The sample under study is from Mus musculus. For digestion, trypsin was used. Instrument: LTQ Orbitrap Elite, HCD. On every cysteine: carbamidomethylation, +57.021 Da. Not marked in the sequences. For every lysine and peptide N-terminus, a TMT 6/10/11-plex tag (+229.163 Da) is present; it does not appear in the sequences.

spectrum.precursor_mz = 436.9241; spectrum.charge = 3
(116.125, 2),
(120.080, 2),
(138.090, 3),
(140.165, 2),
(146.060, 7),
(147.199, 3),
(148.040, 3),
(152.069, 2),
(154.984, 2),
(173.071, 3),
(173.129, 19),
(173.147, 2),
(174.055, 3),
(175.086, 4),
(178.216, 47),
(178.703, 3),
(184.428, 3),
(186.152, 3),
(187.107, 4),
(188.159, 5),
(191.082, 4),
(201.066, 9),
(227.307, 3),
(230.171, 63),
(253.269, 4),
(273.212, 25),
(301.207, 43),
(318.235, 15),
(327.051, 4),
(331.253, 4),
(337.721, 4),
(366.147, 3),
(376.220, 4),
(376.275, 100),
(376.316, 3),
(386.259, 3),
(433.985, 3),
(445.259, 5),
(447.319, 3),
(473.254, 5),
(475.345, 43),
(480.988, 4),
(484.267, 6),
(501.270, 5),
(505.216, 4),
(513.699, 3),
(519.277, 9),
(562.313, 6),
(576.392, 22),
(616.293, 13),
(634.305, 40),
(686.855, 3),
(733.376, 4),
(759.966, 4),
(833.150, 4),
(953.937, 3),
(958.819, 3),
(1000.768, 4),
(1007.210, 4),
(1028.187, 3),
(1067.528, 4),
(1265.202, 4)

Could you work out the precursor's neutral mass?
That works out to 1307.750 Da: (m/z − 1.00728) × 3.

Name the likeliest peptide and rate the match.
  AW[Dioxidation]DVTVK: good

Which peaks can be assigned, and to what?
376.275 y1, 230.171 whole tag, 301.207 b1, 475.345 y2, 634.305 b3, 273.212 a1, 576.392 y3, 616.293 b3-H2O, 519.277 b2, 501.270 b2-H2O, 733.376 b4